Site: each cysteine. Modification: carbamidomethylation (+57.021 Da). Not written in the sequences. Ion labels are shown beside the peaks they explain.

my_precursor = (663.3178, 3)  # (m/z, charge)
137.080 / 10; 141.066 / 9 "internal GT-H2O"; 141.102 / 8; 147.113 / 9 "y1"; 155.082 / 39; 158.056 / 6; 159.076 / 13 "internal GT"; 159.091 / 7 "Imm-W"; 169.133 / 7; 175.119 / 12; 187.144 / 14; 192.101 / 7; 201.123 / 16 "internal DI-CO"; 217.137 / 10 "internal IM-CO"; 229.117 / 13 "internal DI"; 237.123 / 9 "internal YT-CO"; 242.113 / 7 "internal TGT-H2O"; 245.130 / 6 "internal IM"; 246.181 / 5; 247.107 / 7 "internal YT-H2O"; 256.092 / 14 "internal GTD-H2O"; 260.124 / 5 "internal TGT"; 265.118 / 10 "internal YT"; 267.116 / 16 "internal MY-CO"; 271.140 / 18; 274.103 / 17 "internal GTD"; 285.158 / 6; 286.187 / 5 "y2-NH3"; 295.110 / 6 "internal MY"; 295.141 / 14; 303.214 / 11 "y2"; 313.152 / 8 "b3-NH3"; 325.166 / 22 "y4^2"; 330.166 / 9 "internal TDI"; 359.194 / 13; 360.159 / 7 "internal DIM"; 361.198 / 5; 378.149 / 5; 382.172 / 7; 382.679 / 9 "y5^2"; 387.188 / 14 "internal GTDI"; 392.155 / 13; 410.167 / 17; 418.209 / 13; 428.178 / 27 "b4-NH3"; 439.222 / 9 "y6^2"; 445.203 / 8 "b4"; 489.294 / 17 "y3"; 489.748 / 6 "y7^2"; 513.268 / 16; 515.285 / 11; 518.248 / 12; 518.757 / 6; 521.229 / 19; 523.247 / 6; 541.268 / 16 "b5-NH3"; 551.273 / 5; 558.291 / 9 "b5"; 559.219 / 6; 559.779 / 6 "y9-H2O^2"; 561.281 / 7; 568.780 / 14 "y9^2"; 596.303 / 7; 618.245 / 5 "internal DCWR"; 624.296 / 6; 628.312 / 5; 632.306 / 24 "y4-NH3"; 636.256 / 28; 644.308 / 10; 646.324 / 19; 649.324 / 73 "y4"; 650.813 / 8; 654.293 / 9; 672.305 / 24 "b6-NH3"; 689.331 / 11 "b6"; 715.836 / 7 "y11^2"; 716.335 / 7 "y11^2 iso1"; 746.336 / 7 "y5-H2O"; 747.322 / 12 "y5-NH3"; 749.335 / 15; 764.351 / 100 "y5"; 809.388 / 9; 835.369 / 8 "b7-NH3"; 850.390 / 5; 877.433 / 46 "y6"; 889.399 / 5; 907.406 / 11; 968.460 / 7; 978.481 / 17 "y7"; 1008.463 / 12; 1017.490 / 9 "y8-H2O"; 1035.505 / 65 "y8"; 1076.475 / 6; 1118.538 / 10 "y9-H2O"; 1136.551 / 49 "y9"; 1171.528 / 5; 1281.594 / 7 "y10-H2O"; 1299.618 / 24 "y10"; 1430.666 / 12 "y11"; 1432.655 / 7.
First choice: [+43.0058]-KGTDIMYTGTLDCWRK
Confidence: 99%
Calculated mass: 1986.9292 Da
Error: +1.2 ppm
Explained intensity: 65%
Source protein: ADP/ATP translocase 2 (SLC25A5, P05141)
Protein positions: 245-260
Protein's organism: Homo sapiens
Observed mass: 1986.932 Da

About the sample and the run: Organism: Homo sapiens. Sample conditions: material: lung tissue; clinical group: lung squamous cell carcinoma tumor; method: label-free LC-MS/MS, Q Exactive, basic reversed-phase fractionation; fraction: bRPLC fraction 01. The peptides come from proteins digested with trypsin. Peptides were fragmented with HCD.